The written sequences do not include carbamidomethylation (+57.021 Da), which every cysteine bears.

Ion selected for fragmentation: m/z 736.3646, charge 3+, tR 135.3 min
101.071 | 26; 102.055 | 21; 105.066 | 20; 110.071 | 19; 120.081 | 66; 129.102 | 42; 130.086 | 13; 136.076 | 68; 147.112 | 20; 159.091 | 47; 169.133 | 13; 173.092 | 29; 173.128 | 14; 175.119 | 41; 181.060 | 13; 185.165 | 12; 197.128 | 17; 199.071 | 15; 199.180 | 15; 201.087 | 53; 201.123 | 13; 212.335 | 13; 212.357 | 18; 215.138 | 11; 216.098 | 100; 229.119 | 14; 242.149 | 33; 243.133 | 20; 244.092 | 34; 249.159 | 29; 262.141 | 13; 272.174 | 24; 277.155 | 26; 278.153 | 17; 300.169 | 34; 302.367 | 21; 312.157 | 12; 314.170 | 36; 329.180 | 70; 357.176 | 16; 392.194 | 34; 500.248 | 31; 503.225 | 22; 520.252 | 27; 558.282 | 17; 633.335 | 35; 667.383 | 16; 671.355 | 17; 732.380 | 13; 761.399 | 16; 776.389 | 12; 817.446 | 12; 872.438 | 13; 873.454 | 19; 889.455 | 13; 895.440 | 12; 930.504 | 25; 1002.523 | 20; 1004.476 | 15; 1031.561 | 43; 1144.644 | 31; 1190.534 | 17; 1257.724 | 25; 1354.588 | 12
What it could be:
  AELWIYLQDADQQLQNMK, near certain, 99%
Elemental formula: C98H151N25O31S
Calculated mass: 2206.0729 Da
Precursor error: -0.4 ppm
Share of listed intensity explained: 38%
Backbone bonds with an ion: 12 of 17
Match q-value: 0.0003
Precursor neutral mass: 2206.072 Da
Stretches of unproven order: A1-E2, I5-Y6, L7-Q8, D9-A10, D11-Q12
Fragment annotation:
101.07  Imm-Q
102.06  Imm-E
129.10  y1-H2O
130.09  y1-NH3
136.08  Imm-Y
147.11  y1
159.09  Imm-W
173.09  a2
201.09  b2
278.15  y2
314.17  b3
357.18  LQD internal
392.19  y3
500.25  b4
503.23  y4-NH3
520.25  y4
633.34  y5
761.40  y6
776.39  b6
872.44  y7-NH3
1004.48  y8
1190.53  y10

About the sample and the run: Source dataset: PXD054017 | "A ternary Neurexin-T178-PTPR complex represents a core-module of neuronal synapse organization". The study covers Mus musculus and Rattus norvegicus. Recorded for this sample: material: brain membrane fraction; treatment: none (input membranes); method: Q Exactive HF-X, HCD top25. The digesting enzyme was trypsin. Fragmentation: HCD.